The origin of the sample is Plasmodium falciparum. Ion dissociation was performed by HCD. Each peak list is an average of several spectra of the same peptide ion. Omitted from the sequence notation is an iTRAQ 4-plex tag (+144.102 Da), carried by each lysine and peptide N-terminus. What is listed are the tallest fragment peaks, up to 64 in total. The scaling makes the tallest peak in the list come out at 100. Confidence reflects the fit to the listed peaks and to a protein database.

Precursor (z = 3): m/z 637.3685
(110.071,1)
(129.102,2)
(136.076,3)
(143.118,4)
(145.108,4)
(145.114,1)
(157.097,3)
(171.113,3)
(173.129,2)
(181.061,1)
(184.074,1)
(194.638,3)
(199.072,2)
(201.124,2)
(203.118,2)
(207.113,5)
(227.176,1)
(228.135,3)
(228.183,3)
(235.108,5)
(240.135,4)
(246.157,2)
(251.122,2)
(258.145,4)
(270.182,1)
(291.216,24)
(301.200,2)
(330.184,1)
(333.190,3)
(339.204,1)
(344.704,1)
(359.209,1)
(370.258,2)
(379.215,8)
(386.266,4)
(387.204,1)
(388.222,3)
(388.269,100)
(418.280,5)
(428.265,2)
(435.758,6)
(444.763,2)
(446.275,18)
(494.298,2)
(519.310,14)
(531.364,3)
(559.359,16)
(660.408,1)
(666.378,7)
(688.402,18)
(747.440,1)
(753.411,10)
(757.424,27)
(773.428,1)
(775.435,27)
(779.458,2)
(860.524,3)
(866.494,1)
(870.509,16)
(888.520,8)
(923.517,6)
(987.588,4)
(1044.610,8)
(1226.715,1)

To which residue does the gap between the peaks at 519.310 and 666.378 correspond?
Gap: 147.068 | Match: phenylalanine (F) | Residue mass: 147.068

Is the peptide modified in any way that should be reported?
No, there is none to report.

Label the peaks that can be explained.
291.216,y1
388.269,y2
194.638,y2²⁺
519.310,y3
666.378,y4
753.411,y5
866.494,y6
923.517,y7
246.157,b1
333.190,b2
446.275,b3
559.359,b4
688.402,b5
775.435,b6
888.520,b7
987.588,b8
1044.610,b9
370.258,y2-H2O
428.265,b3-H2O
757.424,b6-H2O
870.509,b7-H2O
1226.715,b11-H2O
418.280,a3
531.364,a4
660.408,a5
747.440,a6
860.524,a7
129.102,internal VG-CO
143.118,internal GL-CO
157.097,internal VG
171.113,internal GL
173.129,internal SL-CO
201.124,internal SL
207.113,internal SF-CO
227.176,internal LL
235.108,internal SF
240.135,internal GLS-H2O
258.145,internal GLS
270.182,internal LVG
145.108,whole tag

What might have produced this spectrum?
TSLLESLVGLSFMPK (prob. 99%)

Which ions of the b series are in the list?
b1, b2, b3, b4, b5, b6, b7, b8 and b9.